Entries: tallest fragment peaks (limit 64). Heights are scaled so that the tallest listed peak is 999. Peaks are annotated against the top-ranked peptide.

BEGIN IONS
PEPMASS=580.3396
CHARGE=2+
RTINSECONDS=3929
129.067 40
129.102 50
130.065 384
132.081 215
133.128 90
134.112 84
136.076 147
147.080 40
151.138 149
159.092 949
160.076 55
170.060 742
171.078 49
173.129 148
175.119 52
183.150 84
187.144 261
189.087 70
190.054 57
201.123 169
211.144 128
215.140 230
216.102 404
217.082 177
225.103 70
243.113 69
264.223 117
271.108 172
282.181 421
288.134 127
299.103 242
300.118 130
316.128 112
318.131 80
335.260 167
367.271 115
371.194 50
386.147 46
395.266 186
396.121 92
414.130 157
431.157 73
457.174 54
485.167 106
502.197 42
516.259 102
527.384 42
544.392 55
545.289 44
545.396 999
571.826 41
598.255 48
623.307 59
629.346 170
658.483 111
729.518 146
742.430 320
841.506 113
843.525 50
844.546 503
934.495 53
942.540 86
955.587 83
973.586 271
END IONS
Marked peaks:
- 151.138: y1
- 264.223: y2
- 335.260: y3
- 545.396: y5
- 658.483: y6
- 729.518: y7
- 844.546: y8
- 973.586: y9
- 316.128: b2
- 431.157: b3
- 502.197: b4
- 133.128: y1-18
- 134.112: y1-17
- 955.587: y9-18
- 288.134: a2
- 571.826: precursor-17^2+
- 282.181: int AIP
- 395.266: int AIPL
- 159.092: Imm-W
Candidate sequences: {"WEDAIPLALK(+4.03)": "secure, 99%"}
Formula: C55H82[2H]4N12O15
Calculated mass: 1158.6587 Da
Precursor error: +5.2 ppm
Matched intensity: 44%
Backbone bonds with an ion: 8 of 9
Protein: Leukotriene A-4 hydrolase (LTA4H, P09960)
Residues: 548-557
Protein's organism: Homo sapiens
Neutral mass: 1158.665 Da
Residues the ladder does not order: P6-L7

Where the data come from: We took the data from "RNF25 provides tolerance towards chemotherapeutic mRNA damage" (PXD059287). Species of origin: Homo sapiens. Recorded for this sample: strain: HAP1; material: cells; dose: 5 µM; time: 4 hours; extract: diGly (ubiquitin remnant) peptide enrichment. Digestion of the proteins employed trypsin. The instrument in this experiment was Q Exactive Plus; ions were fragmented by HCD.